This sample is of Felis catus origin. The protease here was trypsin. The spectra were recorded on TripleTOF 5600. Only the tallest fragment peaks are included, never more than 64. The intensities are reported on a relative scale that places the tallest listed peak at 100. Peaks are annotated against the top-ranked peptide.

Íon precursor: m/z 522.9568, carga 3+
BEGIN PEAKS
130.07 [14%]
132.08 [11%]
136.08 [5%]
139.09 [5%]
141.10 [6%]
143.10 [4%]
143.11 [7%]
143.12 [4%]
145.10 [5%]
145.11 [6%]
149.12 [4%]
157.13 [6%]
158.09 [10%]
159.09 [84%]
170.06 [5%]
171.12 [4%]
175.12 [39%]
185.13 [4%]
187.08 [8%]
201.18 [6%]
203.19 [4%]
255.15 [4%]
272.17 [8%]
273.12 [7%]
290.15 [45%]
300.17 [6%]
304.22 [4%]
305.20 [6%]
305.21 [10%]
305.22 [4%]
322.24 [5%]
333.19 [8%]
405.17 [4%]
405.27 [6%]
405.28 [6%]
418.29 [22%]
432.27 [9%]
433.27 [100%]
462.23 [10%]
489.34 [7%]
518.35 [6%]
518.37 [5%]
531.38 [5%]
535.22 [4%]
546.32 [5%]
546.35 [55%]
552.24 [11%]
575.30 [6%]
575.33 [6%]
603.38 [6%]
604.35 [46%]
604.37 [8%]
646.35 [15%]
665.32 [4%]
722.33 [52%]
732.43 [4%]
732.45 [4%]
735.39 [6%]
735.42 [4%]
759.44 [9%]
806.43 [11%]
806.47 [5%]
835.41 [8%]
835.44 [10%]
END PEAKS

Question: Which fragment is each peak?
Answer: 175.12 [y1]; 290.15 [y2]; 405.17 [y3]; 552.24 [y4]; 665.32 [y5]; 722.33 [y6]; 835.44 [y7]; 433.27 [b1]; 546.35 [b2]; 732.43 [b3]; 158.09 [y1-NH3]; 273.12 [y2-NH3]; 535.22 [y4-NH3]; 405.28 [a1]; 518.37 [a2]; 159.09 [immonium W]; 305.21 [whole tag]

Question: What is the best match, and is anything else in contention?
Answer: [iTRAQ8plex]-QIWLGLFDDR (99%)

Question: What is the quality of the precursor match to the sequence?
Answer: -1.5 ppm, based on a calculated m/z of 522.9576.

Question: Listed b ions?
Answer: b1, b2 and b3.

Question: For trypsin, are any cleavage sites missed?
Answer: No site was missed.

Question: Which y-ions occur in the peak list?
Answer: y1, y2, y3, y4, y5, y6 and y7.